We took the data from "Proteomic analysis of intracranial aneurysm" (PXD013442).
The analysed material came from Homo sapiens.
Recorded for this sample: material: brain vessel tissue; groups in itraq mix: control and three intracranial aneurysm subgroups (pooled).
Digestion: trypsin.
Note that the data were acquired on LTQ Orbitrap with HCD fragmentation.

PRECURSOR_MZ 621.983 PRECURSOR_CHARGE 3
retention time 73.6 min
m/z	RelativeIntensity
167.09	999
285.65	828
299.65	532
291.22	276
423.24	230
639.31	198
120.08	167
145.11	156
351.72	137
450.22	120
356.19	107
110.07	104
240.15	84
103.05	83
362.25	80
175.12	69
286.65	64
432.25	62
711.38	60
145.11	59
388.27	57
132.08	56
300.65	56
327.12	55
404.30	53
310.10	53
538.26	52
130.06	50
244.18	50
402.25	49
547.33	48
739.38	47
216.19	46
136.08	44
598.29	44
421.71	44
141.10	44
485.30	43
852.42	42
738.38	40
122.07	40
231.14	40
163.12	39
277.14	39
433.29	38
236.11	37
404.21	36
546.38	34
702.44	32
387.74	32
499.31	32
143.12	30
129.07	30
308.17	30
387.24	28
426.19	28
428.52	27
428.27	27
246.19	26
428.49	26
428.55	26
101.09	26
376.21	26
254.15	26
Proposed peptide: (itraq4)-VC(cam)H(cam)LMGINVTDFTR
Reliability: 90%
Modified residues: an iTRAQ 4-plex tag on the N-terminus, carbamidomethylation on C2 and carbamidomethylation on H3
Molecular formula: C77[13C]3H130N23[15N]O23S2
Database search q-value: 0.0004
Source protein: Myosin-11 (MYH11, P35749)
Organism: Homo sapiens
Measured neutral mass: 1862.927 Da
Residues whose order the peaks leave open: F12-T13
Annotation: immonium H at 110.07 | immonium F at 120.08 | y1 at 175.12 | a1 at 216.19 | b1 at 244.18 | b3++ at 299.65 | b4++ at 356.19 | a2 at 376.21 | b2 at 404.21 | b5++ at 421.71 | y3 at 423.24 | b6++ at 450.22 | y4 at 538.26 | b3 at 598.29 | y5 at 639.31 | b4 at 711.38 | y6 at 738.38 | y7 at 852.42